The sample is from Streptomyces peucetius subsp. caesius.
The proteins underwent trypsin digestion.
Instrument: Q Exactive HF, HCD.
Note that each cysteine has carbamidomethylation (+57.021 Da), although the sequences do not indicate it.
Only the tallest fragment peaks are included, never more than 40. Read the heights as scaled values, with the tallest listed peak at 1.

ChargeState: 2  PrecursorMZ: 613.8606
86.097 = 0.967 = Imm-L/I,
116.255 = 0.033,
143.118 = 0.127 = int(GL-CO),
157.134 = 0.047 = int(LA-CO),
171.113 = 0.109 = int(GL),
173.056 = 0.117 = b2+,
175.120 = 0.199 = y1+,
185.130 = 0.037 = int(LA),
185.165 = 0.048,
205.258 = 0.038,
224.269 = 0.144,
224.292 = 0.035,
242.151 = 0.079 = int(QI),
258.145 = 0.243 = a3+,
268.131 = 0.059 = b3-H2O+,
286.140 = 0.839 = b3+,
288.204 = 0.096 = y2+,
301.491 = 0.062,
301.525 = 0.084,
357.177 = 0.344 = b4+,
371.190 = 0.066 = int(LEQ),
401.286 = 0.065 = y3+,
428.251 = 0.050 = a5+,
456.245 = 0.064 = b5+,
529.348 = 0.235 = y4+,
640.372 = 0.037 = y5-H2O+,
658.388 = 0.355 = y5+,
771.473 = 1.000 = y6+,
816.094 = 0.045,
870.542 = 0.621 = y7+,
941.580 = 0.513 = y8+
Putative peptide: DGLAVLEQILR 99%
Formula: C54H95N15O17
Calculated monoisotopic mass: 1225.7030 Da
Matched intensity: 93%
Observed mass: 1225.707 Da
Residues whose order the peaks leave open: D1-G2